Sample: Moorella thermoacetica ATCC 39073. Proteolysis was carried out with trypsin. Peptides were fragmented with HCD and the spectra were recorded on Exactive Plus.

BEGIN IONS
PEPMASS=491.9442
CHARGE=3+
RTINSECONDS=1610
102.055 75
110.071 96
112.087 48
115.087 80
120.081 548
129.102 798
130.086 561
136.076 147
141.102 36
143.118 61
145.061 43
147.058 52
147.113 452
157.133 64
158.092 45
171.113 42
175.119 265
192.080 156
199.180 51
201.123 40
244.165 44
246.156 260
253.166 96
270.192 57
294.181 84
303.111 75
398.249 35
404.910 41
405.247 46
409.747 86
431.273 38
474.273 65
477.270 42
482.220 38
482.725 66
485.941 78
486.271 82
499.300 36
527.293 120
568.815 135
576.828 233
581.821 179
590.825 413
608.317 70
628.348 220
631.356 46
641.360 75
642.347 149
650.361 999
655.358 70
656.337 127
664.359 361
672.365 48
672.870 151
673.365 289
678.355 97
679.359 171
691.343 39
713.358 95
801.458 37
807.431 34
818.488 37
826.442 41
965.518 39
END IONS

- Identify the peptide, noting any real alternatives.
  LRQEEGIRPTFK 0.99

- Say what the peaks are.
  y1 147.113; y2 294.181; y7 818.488; y7(2+) 409.747; y8(2+) 474.273; b2 270.192; b3 398.249; b4 527.293; b5 656.337; b6 713.358; b7 826.442; b10(2+) 590.825; b11(2+) 664.359; y1-H2O 129.102; y1-NH3 130.086; y5-NH3 631.356; y7-NH3 801.458; b2-NH3 253.166; b8-NH3 965.518; b10-H2O(2+) 581.821; b11-H2O(2+) 655.358; a4 499.300; precursor-H2O(3+) 485.941; precursor-NH3(3+) 486.271; internal GI-CO 143.118; internal GI 171.113; immonium E 102.055; immonium R-NH3 112.087; immonium F 120.081